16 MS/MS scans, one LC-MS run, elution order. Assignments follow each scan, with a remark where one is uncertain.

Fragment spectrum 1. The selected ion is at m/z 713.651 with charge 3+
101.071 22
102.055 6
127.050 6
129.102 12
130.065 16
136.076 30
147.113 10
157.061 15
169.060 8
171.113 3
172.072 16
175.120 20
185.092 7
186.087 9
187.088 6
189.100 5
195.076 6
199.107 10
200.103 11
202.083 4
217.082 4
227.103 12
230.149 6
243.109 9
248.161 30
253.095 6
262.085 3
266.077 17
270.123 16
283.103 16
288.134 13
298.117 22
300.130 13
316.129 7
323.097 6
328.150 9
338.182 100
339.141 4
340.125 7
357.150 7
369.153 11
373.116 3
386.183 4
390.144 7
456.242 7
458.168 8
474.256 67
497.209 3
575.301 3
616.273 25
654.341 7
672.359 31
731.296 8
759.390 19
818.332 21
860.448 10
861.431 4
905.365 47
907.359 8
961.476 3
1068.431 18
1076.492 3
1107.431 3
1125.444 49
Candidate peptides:
- EWAQM[Oxidation]NQGTDTTSPTPETK isolated at M+1 (0.98)
Monoisotopic mass: 2136.9270 Da | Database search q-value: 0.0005 | Source protein: Uncharacterized protein (PHATR_46709, B5Y3J3) | Precursor neutral mass: 2137.931 Da (M+1 peak)
Fragment annotation: y1 147.113 | y2 248.161 | y4 474.256 | y5 575.301 | y6 672.359 | y7 759.390 | y8 860.448 | y9 961.476 | y10 1076.492 | b2 316.129 | y1-H2O 129.102 | y2-H2O 230.149 | y4-H2O 456.242 | y6-H2O 654.341 | b2-H2O 298.117 | b3-H2O 369.153 | b4-H2O 497.209 | a1 102.055 | a2 288.134 | int NQG 300.130 | int TPE 328.150 | int WAQ 386.183 | int QM[Oxidation]N 390.144 | Imm-Q 101.071

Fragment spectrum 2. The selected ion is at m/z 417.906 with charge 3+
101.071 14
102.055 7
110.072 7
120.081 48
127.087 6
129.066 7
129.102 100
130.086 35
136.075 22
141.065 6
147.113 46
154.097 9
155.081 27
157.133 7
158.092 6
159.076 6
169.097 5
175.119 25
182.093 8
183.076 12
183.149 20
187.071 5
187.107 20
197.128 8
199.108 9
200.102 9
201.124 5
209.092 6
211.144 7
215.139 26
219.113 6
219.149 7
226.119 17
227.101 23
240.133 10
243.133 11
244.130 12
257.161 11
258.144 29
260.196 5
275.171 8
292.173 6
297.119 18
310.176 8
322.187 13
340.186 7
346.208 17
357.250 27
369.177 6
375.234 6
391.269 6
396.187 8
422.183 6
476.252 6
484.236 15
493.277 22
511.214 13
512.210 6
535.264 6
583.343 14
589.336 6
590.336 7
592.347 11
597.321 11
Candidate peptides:
- KEPEIAPEPIK isolated at M+1 (0.99)
Monoisotopic mass: 1249.6918 Da | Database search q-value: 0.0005 | Source protein: Cathepsin propeptide inhibitor domain-containing protein (PTTT1_LOCUS478, A0A8J9SWT6) | Precursor neutral mass: 1250.696 Da (M+1 peak)
Fragment annotation: y1 147.113 | y2 260.196 | y3 357.250 | y5 583.343 | y5++ 292.173 | b2 258.144 | b4 484.236 | b5 597.321 | y1-H2O 129.102 | y1-NH3 130.086 | y7-H2O++ 375.234 | b2-H2O 240.133 | b3-H2O++ 169.097 | int PEI 340.186 | Imm-E 102.055

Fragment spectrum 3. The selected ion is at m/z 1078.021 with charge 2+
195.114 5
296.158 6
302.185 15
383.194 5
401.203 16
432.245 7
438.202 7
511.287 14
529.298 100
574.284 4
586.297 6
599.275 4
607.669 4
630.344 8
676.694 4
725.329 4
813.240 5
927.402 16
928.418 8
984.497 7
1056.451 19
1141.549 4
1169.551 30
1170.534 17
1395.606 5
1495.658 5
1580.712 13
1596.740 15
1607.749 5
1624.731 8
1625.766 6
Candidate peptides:
- LGSGRDEPDELPEQTPPTSK isolated at M+2 (0.90)
Monoisotopic mass: 2152.0284 Da | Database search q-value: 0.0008 | Source protein: Uncharacterized protein (PHATRDRAFT_44924, B7FW47) | Precursor neutral mass: 2154.027 Da (M+2 peak)
Fragment annotation: y4 432.245 | y5 529.298 | y6 630.344 | y9 984.497 | b6 586.297 | b9 927.402 | b10 1056.451 | b11 1169.551 | b15 1624.731 | y5-H2O 511.287 | b15-NH3 1607.749 | a11 1141.549 | a15 1596.740 | int PP 195.114 | int TPP 296.158 | int PPTS 383.194

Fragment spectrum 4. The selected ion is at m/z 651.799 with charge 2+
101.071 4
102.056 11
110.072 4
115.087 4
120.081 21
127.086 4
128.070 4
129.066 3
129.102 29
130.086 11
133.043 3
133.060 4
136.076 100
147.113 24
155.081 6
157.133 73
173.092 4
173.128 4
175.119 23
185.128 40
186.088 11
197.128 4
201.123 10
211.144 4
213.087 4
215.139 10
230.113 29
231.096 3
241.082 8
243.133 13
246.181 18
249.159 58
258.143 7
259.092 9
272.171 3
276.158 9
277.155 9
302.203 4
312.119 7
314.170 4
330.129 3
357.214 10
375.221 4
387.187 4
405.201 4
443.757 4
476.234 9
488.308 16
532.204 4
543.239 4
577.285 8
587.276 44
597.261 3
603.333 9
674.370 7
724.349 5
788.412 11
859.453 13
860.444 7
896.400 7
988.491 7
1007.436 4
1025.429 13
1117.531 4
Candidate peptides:
- YIEGDFTAEEK isolated at M+1 (0.99)
Monoisotopic mass: 1300.5823 Da | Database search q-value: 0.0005 | Source protein: MGS-like domain-containing protein (PHATRDRAFT_23429, B7GBN9) | Precursor neutral mass: 1301.583 Da (M+1 peak)
Fragment annotation: y1 147.113 | y2 276.158 | y3 405.201 | y4 476.234 | y5 577.285 | y6 724.349 | y8 896.400 | y9 1025.429 | b2 277.155 | y1-H2O 129.102 | y1-NH3 130.086 | y2-H2O 258.143 | y3-H2O 387.187 | y9-H2O 1007.436 | a2 249.159 | int AEE-H2O 312.119 | int AEE 330.129 | Imm-E 102.056 | Imm-F 120.081 | Imm-Y 136.076

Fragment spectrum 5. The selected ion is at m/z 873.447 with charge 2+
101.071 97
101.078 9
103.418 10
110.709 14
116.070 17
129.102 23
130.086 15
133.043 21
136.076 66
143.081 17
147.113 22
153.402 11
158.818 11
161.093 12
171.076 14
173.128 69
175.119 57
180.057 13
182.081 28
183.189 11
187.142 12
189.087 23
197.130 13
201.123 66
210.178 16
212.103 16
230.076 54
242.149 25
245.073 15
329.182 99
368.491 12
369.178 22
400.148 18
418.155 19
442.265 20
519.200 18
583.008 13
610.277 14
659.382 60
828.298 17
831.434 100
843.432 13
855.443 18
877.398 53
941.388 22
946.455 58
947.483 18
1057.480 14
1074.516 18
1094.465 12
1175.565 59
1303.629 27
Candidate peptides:
- SLQLQTQN[Deamidated]GDGTLNVR isolated at M+1 (0.55)
Precursor neutral mass: 1744.879 Da (M+1 peak)
Fragment annotation: y1 175.119 | y6 659.382 | y8 831.434 | y9 946.455 | y10 1074.516 | y11 1175.565 | y12 1303.629 | b2 201.123 | b3 329.182 | b4 442.265 | y10-NH3 1057.480 | a2 173.128 | int GDG 230.076 | int LQ 242.149 | Imm-Q 101.071

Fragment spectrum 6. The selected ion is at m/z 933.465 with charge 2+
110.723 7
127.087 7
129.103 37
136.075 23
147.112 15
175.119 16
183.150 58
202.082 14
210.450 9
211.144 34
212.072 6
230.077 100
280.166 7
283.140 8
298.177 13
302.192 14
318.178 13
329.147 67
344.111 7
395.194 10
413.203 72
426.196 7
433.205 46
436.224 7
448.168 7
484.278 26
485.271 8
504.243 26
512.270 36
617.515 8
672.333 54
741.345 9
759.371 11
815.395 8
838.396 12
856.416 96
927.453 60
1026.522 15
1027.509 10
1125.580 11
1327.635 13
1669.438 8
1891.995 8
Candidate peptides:
- NDVPISDVVAPSPAAN[Deamidated]GNK (0.98)
Monoisotopic mass: 1864.9167 Da | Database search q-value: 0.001 | Source protein: 4a-hydroxytetrahydrobiopterin dehydratase (PHATRDRAFT_31544, B7FRM1) | Precursor neutral mass: 1864.915 Da
Fragment annotation: y1 147.112 | y3 318.178 | y4 433.205 | y5 504.243 | y7 672.333 | y8 759.371 | y9 856.416 | y10 927.453 | y11 1026.522 | y12 1125.580 | b2 230.077 | b3 329.147 | b4 426.196 | b7 741.345 | y1-H2O 129.103 | y9-H2O 838.396 | a2 202.082 | int PI-CO 183.150 | int PI 211.144 | int PIS-H2O 280.166 | int PIS 298.177 | int PISD 413.203 | int PISDV 512.270

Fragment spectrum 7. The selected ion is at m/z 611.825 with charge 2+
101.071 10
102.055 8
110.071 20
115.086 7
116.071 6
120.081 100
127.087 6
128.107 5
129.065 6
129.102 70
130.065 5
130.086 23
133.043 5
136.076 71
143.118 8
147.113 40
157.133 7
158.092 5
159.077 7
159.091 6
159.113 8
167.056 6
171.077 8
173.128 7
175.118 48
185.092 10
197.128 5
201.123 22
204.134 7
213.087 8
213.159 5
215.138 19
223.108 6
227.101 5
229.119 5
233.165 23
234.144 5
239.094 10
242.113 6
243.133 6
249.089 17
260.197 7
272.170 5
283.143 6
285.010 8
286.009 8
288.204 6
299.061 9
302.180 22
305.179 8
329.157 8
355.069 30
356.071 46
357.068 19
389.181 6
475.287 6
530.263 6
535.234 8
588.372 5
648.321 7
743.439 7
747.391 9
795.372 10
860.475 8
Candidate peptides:
- M[Oxidation]TILVLDDTGK isolated at M+1 (0.90)
Monoisotopic mass: 1220.6322 Da | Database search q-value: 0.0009 | Source protein: PPIase cyclophilin-type domain-containing protein (PTTT1_LOCUS42524, A0A8J9SEL2) | Precursor neutral mass: 1221.635 Da (M+1 peak)
Fragment annotation: y1 147.113 | y2 204.134 | y3 305.179 | y5 535.234 | y6 648.321 | y7 747.391 | y8 860.475 | b2 249.089 | y1-H2O 129.102 | y1-NH3 130.086 | b2-CH4SO 185.092

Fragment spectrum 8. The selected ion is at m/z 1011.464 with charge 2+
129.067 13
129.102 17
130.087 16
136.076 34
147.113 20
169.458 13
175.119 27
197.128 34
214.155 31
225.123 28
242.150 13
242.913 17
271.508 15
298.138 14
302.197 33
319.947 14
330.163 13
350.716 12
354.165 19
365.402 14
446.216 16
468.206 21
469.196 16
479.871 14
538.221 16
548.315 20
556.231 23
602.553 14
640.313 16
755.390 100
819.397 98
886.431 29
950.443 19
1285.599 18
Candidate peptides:
- QLEDSVADNVMPAEDM[Oxidation]IK isolated at M+1 (0.60)
Precursor neutral mass: 2020.913 Da (M+1 peak)
Fragment annotation: y1 147.113 | y7 819.397 | y8 950.443 | b2 242.150 | y1-H2O 129.102 | y1-NH3 130.087 | y7-CH4SO 755.390 | y8-CH4SO 886.431 | b2-NH3 225.123 | b3-NH3 354.165 | b4-H2O 468.206 | b4-NH3 469.196 | b5-NH3 556.231 | a2 214.155 | int PAE 298.138

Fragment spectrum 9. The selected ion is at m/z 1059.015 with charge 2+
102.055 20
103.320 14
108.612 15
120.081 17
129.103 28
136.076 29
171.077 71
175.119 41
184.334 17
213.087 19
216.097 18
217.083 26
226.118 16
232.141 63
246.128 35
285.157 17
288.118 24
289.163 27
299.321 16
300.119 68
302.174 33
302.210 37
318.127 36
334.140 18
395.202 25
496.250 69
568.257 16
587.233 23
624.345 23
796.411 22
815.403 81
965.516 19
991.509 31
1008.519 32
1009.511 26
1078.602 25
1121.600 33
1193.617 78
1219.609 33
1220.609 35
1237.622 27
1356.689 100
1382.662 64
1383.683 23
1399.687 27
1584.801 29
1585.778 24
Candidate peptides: unassigned
Precursor neutral mass: 2116.015 Da

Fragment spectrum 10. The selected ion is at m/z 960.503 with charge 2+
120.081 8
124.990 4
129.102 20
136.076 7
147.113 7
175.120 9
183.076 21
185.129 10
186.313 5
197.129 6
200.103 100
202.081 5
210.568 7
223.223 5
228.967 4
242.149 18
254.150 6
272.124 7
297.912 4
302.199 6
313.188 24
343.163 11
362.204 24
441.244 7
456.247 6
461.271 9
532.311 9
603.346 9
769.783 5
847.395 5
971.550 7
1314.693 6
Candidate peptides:
- AQIAGVDVEATM[Oxidation]LAAVSQK isolated at M+2 (0.90)
Monoisotopic mass: 1916.9877 Da | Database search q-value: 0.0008 | Source protein: PsbP C-terminal domain-containing protein (PTTT1_LOCUS47883, A0A8J9X9D9) | Precursor neutral mass: 1918.991 Da (M+2 peak)
Fragment annotation: y1 147.113 | y3 362.204 | y4 461.271 | y5 532.311 | y6 603.346 | b2 200.103 | b3 313.188 | b5 441.244 | y1-H2O 129.102 | y10-CH4SO 971.550 | y13-CH4SO 1314.693 | b2-NH3 183.076 | int IA 185.129 | int QI 242.149 | int GVD 272.124 | int AGVD 343.163

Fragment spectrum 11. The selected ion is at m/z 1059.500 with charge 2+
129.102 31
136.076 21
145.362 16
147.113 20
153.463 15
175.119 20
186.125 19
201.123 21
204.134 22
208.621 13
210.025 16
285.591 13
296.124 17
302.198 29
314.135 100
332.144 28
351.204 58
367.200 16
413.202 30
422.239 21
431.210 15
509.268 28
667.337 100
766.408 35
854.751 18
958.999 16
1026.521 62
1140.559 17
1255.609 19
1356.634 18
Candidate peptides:
- ETTVC[Carbamidomethyl]GLTDNPYVGTSAFGK isolated at M+1 (0.99)
Monoisotopic mass: 2115.9783 Da | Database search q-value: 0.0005 | Source protein: Uncharacterized protein (PTTT1_LOCUS26850, A0A8J9S8I7) | Precursor neutral mass: 2116.985 Da (M+1 peak)
Fragment annotation: y1 147.113 | y2 204.134 | y3 351.204 | y4 422.239 | y5 509.268 | y7 667.337 | y8 766.408 | y10 1026.521 | y11 1140.559 | y12 1255.609 | y13 1356.634 | b3 332.144 | b4 431.210 | y1-H2O 129.102 | y2-H2O 186.125 | b3-H2O 314.135 | b4-H2O 413.202 | int TV 201.123 | Imm-Y 136.076

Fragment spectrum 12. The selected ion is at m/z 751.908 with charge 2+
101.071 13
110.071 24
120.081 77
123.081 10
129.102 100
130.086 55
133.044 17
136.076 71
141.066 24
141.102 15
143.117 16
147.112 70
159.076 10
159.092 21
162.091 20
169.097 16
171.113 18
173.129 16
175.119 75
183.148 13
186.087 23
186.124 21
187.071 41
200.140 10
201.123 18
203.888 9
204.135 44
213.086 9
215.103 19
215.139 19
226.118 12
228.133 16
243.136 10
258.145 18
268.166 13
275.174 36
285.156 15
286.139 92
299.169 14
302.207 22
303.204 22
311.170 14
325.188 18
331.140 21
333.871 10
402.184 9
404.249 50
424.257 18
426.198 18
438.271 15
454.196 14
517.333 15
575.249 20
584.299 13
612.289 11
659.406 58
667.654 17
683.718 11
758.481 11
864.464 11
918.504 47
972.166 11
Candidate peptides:
- ADVANLC[Carbamidomethyl]VAALTVGK isolated at M+1 (0.99)
Monoisotopic mass: 1500.7970 Da | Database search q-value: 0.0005 | Source protein: NAD(P)-binding domain-containing protein (PHATR_18769, B5Y5M0) | Precursor neutral mass: 1501.801 Da (M+1 peak)
Fragment annotation: y1 147.112 | y2 204.135 | y3 303.204 | y4 404.249 | y5 517.333 | y7 659.406 | y8 758.481 | y9 918.504 | b2 187.071 | b3 286.139 | b6 584.299 | y1-H2O 129.102 | y1-NH3 130.086 | y2-H2O 186.124 | b5-NH3 454.196 | a2 159.076 | a3 258.145 | int VAN 285.156 | int ANL 299.169 | int C[Carbamidomethyl]VA 331.140 | Imm-C(cam) 133.044

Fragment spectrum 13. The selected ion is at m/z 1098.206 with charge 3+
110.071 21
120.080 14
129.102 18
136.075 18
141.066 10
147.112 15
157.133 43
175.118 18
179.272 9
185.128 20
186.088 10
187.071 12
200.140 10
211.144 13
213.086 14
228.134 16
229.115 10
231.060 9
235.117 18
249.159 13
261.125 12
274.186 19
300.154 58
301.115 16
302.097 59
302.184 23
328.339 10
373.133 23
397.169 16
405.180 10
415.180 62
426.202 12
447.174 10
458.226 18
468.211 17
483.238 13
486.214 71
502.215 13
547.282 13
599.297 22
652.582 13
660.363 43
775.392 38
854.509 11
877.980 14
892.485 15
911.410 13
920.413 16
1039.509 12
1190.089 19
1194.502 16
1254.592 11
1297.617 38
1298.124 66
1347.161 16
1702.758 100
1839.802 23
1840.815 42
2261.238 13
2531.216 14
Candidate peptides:
- ALDDALVSEGGIVLVHPTC[Carbamidomethyl]GPTQADDISGEVR isolated at M+1 (0.75)
Precursor neutral mass: 3291.596 Da (M+1 peak)
Fragment annotation: y1 175.118 | y2 274.186 | y5 547.282 | y6 660.363 | y7 775.392 | y16 1702.758 | y17 1839.802 | y17++ 920.413 | y25++ 1297.617 | y26++ 1347.161 | b2 185.128 | b3 300.154 | b4 415.180 | b5 486.214 | b6 599.297 | y17-H2O++ 911.410 | b4-H2O 397.169 | b5-H2O 468.211 | a2 157.133 | int DA 187.071 | int GGI 228.134 | int LD 229.115 | int DD 231.060 | int HP 235.117 | int DDA 302.097 | Imm-H 110.071 | y25++ iso1 1298.124 | y17 iso1 1840.815

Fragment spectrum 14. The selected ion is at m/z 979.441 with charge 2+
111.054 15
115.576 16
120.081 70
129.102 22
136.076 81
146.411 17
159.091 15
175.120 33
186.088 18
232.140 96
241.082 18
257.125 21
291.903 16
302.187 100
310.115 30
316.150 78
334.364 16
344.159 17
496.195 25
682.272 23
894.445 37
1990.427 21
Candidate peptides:
- DGHWWTTEEENINAAIA isolated at M+1 (0.60)
Precursor neutral mass: 1956.867 Da (M+1 peak)
Fragment annotation: b3 310.115 | b4 496.195 | b5 682.272 | Imm-W 159.091

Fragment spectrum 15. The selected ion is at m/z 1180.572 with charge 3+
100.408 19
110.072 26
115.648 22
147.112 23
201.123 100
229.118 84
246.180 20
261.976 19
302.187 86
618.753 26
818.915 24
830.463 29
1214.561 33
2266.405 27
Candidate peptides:
- DLVSNNELVQPAHFLSQDEQDEAQDEGVAIVK isolated at M+2 (0.50)
Precursor neutral mass: 3538.694 Da (M+2 peak)
Fragment annotation: y1 147.112 | y2 246.180 | y8 830.463 | b2 229.118 | a2 201.123 | Imm-H 110.072

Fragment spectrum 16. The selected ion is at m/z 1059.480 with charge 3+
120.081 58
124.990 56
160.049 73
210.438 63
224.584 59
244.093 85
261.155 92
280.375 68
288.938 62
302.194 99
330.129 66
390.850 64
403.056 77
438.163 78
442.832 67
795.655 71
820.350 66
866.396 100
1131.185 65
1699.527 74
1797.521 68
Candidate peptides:
- GDAFEQKAVENAM[Oxidation]DGC[Carbamidomethyl]DAAITTLGGATSDGGK isolated at M+3 (0.30)
Precursor neutral mass: 3175.418 Da (M+3 peak)
Fragment annotation: y3 261.155 | b3 244.093 | Imm-F 120.081

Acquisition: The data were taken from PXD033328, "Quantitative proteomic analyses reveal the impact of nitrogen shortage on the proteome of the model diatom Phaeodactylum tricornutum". The sample is from Phaeodactylum tricornutum. The sample: strain: Pt1 CCMP2561; material: cells; time: 7 days. The peptides come from proteins digested with trypsin. Mass spectrometer Q Exactive HF, fragmentation HCD.